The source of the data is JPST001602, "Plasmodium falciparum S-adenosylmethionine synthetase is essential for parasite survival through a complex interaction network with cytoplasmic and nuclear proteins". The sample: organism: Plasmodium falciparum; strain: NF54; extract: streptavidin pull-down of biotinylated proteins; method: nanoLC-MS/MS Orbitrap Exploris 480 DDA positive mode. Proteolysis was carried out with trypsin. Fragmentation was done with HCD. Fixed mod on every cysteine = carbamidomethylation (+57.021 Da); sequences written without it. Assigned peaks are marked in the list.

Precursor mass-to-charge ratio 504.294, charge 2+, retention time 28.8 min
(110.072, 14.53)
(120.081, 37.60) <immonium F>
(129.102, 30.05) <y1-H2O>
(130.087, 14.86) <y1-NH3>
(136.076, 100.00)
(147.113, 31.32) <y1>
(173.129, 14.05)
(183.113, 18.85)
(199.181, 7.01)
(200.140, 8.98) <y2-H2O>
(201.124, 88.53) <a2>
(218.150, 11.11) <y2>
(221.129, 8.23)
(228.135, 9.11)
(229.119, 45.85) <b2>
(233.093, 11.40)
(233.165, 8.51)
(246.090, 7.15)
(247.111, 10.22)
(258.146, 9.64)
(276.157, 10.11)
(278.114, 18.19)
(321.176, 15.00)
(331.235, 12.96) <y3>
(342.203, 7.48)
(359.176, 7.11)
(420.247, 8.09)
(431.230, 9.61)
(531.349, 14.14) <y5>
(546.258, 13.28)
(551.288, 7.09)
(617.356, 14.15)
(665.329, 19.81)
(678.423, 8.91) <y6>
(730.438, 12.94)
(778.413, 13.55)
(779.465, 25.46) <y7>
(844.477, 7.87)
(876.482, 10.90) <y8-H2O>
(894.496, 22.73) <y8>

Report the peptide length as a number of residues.
Residues: 9.

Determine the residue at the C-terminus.
Residue: lysine (K).

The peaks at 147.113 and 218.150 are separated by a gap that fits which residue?
The interval measures 71.037 and matches alanine (A), residue mass 71.037.

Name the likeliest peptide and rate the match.
IDTFTVIAK
Match probability: 0.99

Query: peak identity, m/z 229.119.
What appears at m/z 229.119 is b2, namely the first 2 residues (ID), charge 1+.

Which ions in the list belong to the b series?
b2.

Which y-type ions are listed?
y1, y2, y3, y5, y6, y7 and y8.